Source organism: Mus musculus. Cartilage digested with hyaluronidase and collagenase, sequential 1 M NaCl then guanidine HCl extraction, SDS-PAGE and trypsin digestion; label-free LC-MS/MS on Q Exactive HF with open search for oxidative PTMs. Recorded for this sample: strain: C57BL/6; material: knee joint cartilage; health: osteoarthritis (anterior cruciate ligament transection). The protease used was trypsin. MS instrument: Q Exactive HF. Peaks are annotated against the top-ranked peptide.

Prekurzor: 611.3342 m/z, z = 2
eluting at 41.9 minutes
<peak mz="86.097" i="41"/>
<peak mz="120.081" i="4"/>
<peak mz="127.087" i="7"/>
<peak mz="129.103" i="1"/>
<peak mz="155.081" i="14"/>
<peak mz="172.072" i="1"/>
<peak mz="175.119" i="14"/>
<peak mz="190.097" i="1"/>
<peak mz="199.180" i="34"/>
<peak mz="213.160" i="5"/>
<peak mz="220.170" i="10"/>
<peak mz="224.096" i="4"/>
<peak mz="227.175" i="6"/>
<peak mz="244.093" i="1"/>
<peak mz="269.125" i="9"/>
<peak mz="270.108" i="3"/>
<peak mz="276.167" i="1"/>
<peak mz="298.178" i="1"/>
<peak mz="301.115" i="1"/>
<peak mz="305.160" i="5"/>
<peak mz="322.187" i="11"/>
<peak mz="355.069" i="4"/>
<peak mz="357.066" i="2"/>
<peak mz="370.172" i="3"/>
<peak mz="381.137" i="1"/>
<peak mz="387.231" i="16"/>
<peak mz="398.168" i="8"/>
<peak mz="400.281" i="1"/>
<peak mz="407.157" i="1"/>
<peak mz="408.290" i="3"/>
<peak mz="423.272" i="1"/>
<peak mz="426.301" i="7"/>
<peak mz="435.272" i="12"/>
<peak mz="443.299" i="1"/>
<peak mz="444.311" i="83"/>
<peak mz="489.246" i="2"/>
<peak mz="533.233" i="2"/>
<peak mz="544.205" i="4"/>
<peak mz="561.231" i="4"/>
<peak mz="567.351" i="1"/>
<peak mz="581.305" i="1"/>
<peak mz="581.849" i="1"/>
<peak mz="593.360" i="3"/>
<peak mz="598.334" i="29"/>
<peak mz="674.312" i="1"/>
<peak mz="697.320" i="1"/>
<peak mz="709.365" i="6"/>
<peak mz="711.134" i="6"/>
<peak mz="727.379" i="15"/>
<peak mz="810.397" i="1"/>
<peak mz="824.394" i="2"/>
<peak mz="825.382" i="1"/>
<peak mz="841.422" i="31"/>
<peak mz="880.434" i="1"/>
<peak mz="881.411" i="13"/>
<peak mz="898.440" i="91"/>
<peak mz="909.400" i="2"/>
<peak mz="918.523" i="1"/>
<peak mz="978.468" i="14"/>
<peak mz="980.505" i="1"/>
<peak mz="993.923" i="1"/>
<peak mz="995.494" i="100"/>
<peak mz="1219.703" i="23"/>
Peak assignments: 175.12: y1+; 322.19: y2+; 435.27: y3+; 598.33: y4+; 727.38: y5+; 841.42: y6+; 898.44: y7+; 995.49: y8+; 227.18: b2+; 305.16: y2-NH3+; 581.31: y4-NH3+; 709.37: y5-H2O+; 824.39: y6-NH3+; 880.43: y7-H2O+; 881.41: y7-NH3+; 978.47: y8-NH3+; 489.25: y8-H2O++; 199.18: a2+; 127.09: internal PG-CO; 155.08: internal PG; 172.07: internal GN; 244.09: internal NE; 269.13: internal PGN; 301.12: internal GNE; 398.17: internal PGNE; 407.16: internal NEY; 561.23: internal PGNEY; 674.31: internal PGNEYI; 86.10: imm L/I; 120.08: imm F
Possible identities:
* LLPGNEYIFR: confident
PTMs: none; Molecular formula: C58H88N14O15; Precursor error: -1.2 ppm; Explained intensity: 71%; Cleavages seen: 8 of 9; Protein match: Titin (Ttn, A2ASS6); Order taken from the database: none